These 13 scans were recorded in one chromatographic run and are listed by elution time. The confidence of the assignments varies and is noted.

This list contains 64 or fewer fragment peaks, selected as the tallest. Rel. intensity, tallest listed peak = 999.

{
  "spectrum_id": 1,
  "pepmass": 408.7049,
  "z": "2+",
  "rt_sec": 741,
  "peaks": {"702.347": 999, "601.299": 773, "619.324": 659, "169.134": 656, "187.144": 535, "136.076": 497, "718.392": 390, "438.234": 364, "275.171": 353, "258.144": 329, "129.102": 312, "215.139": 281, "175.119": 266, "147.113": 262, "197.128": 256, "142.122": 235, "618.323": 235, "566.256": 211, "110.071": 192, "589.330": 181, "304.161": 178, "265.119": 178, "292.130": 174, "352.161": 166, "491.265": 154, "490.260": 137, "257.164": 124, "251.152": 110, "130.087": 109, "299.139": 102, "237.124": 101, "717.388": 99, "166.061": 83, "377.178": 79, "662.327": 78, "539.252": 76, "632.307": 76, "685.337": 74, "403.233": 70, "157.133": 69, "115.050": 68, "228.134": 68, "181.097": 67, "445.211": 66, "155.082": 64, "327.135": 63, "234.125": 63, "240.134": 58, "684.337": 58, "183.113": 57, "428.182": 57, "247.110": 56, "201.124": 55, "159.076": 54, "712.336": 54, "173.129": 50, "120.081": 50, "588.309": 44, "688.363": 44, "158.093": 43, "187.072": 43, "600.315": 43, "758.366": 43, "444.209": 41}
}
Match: unidentified

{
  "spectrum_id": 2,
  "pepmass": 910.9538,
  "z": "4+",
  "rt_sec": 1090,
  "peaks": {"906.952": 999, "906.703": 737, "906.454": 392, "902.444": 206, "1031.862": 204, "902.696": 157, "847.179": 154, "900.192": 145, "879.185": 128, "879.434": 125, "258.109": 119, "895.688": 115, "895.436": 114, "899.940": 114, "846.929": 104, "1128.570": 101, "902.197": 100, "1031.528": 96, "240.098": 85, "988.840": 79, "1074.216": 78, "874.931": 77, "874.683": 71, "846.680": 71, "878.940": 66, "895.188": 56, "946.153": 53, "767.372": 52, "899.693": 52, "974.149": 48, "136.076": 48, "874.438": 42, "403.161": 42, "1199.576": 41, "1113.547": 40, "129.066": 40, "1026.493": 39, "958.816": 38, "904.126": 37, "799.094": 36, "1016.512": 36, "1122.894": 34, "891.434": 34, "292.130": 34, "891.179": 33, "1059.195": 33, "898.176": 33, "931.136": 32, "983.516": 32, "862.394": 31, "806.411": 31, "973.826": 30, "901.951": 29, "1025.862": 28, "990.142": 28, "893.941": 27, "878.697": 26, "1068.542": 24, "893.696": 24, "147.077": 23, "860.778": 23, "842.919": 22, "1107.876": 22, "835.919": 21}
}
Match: QAGYYSHALYLAENHAHHEWYLKIQLEDIK
Confidence in the match: very low, 25%
Close rivals: -
Fragment assignments: 136.076 imm. Y, 240.098 b3-NH3, 292.130 int AGY, 403.161 b4-NH3, 846.929 y27^4+, 847.179 y27^4+ iso1, 878.940 y29^4+, 879.185 y29^4+ iso1, 879.434 y29^4+ iso2, 895.436 b16^2+, 906.454 precursor-H2O^4+, 906.703 precursor-NH3^4+, 906.952 precursor-NH3^4+ iso1

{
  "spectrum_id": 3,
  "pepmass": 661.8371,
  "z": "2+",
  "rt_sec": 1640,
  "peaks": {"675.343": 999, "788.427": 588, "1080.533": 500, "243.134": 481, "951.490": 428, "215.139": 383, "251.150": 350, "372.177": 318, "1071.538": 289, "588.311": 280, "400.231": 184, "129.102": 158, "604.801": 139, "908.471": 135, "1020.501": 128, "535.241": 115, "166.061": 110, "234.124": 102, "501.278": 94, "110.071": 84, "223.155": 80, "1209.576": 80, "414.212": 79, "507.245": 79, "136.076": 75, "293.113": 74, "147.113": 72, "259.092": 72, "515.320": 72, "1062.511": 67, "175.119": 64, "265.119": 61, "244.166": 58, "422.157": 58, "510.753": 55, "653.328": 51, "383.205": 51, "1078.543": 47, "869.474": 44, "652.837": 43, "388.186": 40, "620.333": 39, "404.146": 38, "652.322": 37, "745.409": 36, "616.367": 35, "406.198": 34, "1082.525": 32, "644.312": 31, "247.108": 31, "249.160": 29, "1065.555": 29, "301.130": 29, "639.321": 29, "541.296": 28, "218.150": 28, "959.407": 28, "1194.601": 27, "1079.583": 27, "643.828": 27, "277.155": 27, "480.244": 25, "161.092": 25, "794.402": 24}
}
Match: no peptide assigned

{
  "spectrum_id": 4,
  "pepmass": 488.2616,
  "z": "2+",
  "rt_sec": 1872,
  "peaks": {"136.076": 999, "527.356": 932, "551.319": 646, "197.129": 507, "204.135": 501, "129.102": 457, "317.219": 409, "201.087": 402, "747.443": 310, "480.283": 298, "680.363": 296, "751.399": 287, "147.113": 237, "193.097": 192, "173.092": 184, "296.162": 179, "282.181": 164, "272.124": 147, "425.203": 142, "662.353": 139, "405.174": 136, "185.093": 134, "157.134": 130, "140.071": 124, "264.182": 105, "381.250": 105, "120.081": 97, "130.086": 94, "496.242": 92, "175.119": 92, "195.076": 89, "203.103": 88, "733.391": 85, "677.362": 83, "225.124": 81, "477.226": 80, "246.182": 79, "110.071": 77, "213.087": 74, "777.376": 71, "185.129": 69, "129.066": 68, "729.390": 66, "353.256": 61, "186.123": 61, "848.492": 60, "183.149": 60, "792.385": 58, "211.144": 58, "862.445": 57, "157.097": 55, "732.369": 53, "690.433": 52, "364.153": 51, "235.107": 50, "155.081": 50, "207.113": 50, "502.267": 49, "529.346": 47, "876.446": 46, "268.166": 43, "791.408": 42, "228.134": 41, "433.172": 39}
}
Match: none found

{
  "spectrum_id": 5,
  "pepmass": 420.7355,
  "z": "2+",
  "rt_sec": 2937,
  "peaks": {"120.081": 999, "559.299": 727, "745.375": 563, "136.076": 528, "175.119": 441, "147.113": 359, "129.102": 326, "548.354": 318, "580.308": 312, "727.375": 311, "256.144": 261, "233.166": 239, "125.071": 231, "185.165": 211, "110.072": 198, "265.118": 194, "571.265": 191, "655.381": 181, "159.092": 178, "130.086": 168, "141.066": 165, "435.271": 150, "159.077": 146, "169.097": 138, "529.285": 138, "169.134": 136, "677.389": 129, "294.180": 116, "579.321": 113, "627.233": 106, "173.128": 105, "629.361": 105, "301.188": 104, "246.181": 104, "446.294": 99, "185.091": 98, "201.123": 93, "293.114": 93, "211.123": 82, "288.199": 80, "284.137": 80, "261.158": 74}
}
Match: no confident match

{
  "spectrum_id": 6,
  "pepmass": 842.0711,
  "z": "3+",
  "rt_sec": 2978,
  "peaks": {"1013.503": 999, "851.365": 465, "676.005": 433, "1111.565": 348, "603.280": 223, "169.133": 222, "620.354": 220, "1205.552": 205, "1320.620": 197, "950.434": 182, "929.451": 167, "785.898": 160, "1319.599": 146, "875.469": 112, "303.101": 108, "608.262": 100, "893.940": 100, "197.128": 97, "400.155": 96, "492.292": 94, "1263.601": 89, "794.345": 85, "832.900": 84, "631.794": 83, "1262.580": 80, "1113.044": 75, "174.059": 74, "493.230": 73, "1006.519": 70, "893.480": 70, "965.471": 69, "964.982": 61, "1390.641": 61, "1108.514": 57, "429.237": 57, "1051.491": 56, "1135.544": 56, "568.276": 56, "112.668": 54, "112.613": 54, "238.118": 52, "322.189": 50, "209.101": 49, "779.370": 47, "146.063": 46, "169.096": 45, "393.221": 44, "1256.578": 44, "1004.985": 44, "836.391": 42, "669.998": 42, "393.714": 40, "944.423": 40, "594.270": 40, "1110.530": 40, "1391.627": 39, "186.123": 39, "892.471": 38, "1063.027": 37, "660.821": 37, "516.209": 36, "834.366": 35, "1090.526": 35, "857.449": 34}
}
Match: (+42.01)-MEPVPAATDGGERPATPSGLSASQR
Confidence in the match: fairly high, 90%
Close rivals: -
Precursor error: -4.3 ppm
Cleavages seen: 8 of 24
Residues the ladder does not order: T8-D9, G10-R25
Fragment assignments: 146.063 a1, 174.059 b1, 303.101 b2, 400.155 b3, 785.898 y16^2+, 836.391 precursor-NH3^3+, 893.940 y18^2+, 929.451 y19^2+, 964.982 y20^2+, 1004.985 y21-NH3^2+, 1013.503 y21^2+, 1063.027 y22^2+, 1111.565 y23^2+
Another precursor seems to contribute: AHLAVQPSAMEAGGPGTVGWDSSSGR, charge 3, m/z 842.40; its peaks: 322.189 b3, 492.292 b5, 608.262 y6, 620.354 b6, 794.345 y7, 851.365 y8, 875.469 b9, 950.434 y9, 1006.519 b10, 1205.552 y12, 1262.580 y13, 1319.599 y14, 1390.641 y15

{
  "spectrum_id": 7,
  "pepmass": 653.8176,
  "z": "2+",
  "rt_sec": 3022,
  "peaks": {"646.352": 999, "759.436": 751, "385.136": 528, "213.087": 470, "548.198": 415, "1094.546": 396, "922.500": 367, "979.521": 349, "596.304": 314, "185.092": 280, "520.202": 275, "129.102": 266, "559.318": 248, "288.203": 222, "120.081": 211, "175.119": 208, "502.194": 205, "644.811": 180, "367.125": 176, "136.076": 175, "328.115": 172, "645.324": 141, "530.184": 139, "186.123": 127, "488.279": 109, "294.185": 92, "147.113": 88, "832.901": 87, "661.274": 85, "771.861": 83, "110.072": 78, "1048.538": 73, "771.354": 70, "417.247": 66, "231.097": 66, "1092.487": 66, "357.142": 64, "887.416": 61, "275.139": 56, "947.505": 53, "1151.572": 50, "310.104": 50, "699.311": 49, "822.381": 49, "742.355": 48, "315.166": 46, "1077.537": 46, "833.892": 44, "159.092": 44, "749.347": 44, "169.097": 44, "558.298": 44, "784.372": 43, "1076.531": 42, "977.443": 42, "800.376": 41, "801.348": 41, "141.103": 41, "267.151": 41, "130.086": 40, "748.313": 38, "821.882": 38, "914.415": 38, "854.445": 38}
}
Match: no reliable match

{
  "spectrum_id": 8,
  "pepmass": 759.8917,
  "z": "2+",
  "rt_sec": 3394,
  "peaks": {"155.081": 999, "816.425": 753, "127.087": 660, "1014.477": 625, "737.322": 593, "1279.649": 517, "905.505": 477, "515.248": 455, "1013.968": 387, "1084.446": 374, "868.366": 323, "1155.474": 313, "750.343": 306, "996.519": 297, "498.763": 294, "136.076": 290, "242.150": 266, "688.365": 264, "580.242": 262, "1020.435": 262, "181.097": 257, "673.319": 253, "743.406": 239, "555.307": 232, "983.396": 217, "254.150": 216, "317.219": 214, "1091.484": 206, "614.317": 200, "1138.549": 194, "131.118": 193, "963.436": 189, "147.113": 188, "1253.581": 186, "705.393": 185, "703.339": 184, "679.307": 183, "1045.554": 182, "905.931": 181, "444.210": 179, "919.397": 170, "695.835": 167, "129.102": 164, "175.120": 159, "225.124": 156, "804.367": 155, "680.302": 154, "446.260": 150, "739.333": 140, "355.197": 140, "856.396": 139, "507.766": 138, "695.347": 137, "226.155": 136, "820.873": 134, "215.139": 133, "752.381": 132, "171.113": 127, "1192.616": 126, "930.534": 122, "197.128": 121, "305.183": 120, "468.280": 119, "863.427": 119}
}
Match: not identified

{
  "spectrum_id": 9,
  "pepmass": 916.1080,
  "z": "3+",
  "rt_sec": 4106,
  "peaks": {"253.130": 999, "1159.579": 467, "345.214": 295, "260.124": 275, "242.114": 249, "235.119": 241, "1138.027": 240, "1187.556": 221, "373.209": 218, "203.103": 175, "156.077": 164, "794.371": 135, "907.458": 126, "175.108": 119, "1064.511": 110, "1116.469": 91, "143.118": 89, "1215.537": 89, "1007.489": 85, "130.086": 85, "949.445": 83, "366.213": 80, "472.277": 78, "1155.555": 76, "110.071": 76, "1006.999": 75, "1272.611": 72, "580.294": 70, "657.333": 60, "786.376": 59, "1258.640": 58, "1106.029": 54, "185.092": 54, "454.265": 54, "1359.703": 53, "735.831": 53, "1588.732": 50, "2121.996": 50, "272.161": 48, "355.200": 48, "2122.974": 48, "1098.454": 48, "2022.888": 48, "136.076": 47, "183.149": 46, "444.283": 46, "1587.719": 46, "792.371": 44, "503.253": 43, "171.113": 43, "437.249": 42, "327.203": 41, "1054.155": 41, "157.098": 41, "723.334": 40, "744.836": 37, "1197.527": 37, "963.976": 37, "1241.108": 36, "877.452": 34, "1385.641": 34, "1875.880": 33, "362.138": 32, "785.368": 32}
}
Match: no peptide assigned

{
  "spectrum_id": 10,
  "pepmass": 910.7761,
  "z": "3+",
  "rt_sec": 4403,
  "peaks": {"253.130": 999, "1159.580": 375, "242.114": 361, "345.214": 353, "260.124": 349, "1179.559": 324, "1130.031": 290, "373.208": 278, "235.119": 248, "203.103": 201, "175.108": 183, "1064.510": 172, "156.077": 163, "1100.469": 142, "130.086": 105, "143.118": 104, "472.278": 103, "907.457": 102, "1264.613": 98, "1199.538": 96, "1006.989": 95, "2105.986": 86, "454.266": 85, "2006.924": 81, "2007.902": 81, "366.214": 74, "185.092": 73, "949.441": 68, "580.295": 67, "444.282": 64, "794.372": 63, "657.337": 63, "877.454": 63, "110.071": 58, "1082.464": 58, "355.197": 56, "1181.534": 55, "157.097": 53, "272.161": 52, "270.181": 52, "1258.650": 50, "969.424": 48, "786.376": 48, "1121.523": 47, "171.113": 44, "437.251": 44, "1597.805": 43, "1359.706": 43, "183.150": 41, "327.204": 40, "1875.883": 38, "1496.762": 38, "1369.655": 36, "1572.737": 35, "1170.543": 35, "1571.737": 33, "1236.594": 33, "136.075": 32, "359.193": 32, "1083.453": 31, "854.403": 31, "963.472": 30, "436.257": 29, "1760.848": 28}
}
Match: unidentified

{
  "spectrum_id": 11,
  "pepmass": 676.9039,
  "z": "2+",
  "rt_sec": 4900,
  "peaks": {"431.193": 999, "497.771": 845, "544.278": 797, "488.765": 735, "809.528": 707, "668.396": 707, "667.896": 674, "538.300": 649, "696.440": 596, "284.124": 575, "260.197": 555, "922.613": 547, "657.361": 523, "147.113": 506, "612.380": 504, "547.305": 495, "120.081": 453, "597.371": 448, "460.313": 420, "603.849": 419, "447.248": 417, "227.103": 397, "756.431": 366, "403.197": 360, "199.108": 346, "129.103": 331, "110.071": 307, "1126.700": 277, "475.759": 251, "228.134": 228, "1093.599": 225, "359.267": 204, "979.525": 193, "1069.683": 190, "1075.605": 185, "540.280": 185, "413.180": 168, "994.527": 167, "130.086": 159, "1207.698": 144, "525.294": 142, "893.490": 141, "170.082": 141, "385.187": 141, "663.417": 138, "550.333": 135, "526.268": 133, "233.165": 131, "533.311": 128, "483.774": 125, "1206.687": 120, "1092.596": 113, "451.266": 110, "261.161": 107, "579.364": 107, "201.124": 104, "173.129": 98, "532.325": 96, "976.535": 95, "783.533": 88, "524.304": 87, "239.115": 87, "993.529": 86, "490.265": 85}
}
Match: no reliable match

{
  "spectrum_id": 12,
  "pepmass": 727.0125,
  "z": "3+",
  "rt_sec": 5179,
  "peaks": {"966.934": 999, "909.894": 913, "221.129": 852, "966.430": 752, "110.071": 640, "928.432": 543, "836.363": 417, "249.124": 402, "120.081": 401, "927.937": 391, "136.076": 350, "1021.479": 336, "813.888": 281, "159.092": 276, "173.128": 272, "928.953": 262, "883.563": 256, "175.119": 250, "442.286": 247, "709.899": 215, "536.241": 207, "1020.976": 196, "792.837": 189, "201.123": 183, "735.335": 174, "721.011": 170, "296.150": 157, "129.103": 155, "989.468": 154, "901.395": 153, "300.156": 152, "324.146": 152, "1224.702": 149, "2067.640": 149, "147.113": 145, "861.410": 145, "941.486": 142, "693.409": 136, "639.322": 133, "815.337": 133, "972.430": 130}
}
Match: not identified

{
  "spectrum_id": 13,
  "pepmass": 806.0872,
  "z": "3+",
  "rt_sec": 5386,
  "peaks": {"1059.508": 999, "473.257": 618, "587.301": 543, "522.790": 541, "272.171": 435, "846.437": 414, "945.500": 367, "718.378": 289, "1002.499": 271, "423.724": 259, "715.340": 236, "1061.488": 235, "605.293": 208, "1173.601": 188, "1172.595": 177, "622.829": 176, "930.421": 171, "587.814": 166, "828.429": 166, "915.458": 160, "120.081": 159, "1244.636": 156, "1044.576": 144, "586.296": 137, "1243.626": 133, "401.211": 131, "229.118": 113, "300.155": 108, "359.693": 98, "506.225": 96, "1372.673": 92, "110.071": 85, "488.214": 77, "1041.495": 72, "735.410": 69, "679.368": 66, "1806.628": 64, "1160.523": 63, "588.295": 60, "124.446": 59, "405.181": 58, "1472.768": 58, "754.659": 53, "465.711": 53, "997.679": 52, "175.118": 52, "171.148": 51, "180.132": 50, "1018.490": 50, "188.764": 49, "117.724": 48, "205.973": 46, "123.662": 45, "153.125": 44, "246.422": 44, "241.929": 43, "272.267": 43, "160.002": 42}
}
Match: unassigned

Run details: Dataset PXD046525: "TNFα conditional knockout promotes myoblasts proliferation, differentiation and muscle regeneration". The sample analysed here came from Mus musculus. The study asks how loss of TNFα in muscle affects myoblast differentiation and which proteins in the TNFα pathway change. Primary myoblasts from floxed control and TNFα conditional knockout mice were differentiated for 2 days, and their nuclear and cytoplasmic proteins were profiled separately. Conditions of this sample: material: primary myoblasts; genotype: floxed control (Tnf flox); time: 2 days differentiation; extract: cytoplasmic protein fraction. Proteolysis: trypsin. MS/MS on Orbitrap Exploris 480, fragmentation by HCD.